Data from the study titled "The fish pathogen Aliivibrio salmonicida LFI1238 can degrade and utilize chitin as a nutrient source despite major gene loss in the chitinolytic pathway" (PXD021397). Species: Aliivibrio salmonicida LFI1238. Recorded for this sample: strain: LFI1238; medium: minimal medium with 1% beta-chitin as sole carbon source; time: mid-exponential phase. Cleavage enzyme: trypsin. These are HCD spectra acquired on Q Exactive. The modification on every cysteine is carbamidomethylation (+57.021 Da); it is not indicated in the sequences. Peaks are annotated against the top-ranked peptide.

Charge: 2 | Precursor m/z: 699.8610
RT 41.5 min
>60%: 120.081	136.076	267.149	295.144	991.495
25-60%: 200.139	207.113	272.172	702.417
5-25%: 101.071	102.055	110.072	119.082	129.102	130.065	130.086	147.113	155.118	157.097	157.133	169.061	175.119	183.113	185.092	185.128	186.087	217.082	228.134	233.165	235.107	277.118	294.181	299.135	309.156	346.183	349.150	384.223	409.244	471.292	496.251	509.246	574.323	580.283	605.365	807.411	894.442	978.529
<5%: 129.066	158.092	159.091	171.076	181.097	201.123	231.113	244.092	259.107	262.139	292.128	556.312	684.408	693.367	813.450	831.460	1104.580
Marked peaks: 175.12 is y1, 346.18 is y3, 509.25 is y4, 580.28 is y5, 693.37 is y6, 807.41 is y7, 894.44 is y8, 991.50 is y9, 496.25 is y9²⁺, 1104.58 is y10, 295.14 is b2, 158.09 is y1-NH3, 267.15 is a2, 157.10 is internal PS-CO, 157.13 is internal LA-CO, 185.09 is internal PS, 185.13 is internal LA, 200.14 is internal NL-CO, 207.11 is internal AY-CO, 228.13 is internal NL, 235.11 is internal AY, 292.13 is internal AYG, 299.14 is internal PSN, 120.08 is immonium F, 136.08 is immonium Y
Peptide call: FFIPSNLAYGNR
Estimated confidence: 99%
Modified residues: none; Chemical formula: C66H95N17O17; Explained intensity: 67%; Cleavages seen: 9 of 11; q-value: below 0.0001; Protein match: Peptidyl-prolyl cis-trans isomerase (fkpA, B6ERX2); Position in protein: 125-136; Species: Aliivibrio salmonicida; Observed mass: 1397.707 Da